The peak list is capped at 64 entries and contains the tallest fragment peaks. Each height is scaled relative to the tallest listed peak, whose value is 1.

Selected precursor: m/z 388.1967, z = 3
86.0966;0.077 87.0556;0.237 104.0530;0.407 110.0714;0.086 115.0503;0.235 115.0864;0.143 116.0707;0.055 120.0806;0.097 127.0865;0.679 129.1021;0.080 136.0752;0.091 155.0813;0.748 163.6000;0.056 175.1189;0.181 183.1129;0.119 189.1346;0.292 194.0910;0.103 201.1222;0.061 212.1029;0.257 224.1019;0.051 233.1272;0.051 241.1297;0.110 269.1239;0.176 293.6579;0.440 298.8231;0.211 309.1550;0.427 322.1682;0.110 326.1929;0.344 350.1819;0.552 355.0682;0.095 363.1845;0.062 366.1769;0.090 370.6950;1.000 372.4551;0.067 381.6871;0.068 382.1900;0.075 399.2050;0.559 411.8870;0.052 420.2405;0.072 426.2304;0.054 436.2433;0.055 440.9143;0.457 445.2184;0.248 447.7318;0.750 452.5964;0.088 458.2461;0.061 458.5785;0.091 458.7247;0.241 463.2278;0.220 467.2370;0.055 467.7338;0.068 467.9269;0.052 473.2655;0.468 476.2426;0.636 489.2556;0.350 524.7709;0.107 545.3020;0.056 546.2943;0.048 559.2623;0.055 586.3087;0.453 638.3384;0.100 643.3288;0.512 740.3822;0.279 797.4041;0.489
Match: GGPGPGPGPYHR[Methyl] (prob. 0.99)
Formula: C52H75N17O14
Monoisotopic mass: 1161.5679 Da
Matched intensity: 72%
Cleavages seen: 10 of 11
Protein's organism: Homo sapiens
Measured neutral mass: 1161.568 Da
Residues the ladder does not order: none
Fragment annotation: 189.1346 [y(1)+] | 326.1929 [y(2)+] | 163.6000 [y(2)++] | 489.2556 [y(3)+] | 586.3087 [y(4)+] | 293.6579 [y(4)++] | 643.3288 [y(5)+] | 322.1682 [y(5)++] | 740.3822 [y(6)+] | 370.6950 [y(6)++] | 797.4041 [y(7)+] | 399.2050 [y(7)++] | 447.7318 [y(8)++] | 476.2426 [y(9)++] | 524.7709 [y(10)++] | 350.1819 [y(10)+++] | 115.0503 [b(2)+] | 212.1029 [b(3)+] | 269.1239 [b(4)+] | 366.1769 [b(5)+] | 467.7338 [y(9)-NH3++] | 194.0910 [b(3)-H2O+] | 559.2623 [b(8)-H2O+] | 87.0556 [a(2)+] | 241.1297 [a(4)+] | 382.1900 [parent-H2O+++] | 127.0865 [internal GP-CO] | 155.0813 [internal GP] | 309.1550 [internal GPGP] | 463.2278 [internal PGPGPG] | 110.0714 [imm. H] | 136.0752 [imm. Y]

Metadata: The sample derives from Homo sapiens. Proteolysis was carried out with trypsin. Fragmentation by HCD.